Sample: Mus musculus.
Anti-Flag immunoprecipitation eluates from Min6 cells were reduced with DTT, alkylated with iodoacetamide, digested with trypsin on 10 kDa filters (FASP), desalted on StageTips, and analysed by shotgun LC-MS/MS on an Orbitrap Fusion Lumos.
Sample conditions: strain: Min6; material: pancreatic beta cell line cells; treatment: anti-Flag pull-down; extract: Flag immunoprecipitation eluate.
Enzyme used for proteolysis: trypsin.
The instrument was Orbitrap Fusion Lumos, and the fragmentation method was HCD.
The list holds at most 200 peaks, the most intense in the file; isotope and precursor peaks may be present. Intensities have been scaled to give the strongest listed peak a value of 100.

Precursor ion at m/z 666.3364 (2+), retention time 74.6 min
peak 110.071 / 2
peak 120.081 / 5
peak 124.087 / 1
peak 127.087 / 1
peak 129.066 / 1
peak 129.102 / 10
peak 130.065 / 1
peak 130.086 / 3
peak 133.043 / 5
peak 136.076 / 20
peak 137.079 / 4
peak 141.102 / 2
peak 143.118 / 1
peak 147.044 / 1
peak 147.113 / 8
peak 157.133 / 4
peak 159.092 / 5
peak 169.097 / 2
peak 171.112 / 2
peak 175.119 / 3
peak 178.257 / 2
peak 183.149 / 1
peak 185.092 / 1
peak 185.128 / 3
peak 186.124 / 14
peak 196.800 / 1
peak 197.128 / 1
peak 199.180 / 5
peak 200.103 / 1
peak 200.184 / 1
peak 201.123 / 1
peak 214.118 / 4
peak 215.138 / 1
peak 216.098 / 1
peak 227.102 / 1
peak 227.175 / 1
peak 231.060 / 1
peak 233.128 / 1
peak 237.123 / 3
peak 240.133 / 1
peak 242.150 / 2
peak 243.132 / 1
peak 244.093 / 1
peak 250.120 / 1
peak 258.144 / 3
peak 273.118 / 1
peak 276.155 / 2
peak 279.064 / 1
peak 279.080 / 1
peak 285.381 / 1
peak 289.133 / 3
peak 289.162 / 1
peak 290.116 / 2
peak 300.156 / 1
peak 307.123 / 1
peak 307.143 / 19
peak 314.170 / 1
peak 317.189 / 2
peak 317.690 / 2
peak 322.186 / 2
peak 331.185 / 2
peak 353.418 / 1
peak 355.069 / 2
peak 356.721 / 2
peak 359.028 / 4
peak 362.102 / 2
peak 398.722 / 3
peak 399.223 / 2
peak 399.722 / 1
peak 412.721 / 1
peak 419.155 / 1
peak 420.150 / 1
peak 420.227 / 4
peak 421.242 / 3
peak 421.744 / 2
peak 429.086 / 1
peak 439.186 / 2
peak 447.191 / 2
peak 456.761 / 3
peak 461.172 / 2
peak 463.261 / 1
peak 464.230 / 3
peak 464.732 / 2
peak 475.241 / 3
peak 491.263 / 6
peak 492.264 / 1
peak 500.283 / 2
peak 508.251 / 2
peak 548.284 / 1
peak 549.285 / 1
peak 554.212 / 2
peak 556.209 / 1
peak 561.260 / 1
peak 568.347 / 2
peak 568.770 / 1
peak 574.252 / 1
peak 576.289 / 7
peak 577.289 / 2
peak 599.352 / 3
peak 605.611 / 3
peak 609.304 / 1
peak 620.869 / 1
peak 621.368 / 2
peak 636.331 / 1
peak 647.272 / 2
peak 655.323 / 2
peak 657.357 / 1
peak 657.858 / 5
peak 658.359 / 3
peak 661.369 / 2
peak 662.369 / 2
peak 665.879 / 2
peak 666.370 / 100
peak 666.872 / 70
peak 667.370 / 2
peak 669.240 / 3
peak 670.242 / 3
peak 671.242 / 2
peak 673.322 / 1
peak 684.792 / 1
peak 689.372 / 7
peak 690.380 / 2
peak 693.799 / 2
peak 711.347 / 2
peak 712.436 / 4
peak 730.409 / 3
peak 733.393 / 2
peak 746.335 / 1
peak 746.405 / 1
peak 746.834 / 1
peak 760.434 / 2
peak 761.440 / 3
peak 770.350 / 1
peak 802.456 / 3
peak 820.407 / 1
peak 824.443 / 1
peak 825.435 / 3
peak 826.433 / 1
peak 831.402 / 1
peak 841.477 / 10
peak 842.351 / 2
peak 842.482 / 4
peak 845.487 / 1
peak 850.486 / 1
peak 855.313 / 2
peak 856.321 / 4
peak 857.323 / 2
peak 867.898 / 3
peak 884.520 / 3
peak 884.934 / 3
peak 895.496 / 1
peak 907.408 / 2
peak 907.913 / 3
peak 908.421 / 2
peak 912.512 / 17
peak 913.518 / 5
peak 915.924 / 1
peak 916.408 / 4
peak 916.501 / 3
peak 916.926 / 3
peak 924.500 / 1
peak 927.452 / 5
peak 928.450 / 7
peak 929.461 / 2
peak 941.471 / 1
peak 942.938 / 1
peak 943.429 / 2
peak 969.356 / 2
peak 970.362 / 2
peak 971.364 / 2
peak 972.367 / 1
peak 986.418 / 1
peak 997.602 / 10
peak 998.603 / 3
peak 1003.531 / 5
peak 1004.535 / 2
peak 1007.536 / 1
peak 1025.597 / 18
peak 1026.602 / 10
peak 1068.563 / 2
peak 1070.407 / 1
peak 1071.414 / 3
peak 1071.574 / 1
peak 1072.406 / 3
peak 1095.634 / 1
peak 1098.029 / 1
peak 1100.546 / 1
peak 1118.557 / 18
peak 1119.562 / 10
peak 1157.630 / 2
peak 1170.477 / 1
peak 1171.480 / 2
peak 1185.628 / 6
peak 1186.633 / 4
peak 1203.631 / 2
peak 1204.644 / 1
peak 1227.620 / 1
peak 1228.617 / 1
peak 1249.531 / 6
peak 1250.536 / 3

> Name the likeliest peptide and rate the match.
* NVDSNLITWNR: confident, 99%

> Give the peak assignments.
W immonium (159.092), y1 (175.119), a2 (186.124), b2 (214.118), y2 (289.162), y3 (475.241), y4 (576.289), y4+i (577.289), y5 (689.372), y5+i (690.380), y6 (802.456), y7 (916.501), y8 (1003.531), y8+i (1004.535), y9-H2O (1100.546), y9 (1118.557), y9+i (1119.562)
Probable second peptide in the scan: RTLEVLEALC(cam)K (2+, m/z 666.37): y1 (147.113), y2 (307.143), y3 (420.227), y4 (491.263), b4 (500.283), b5 (599.352), b6 (712.436), y6 (733.393), b7 (841.477), b8 (912.512), b9 (1025.597), b10 (1185.628)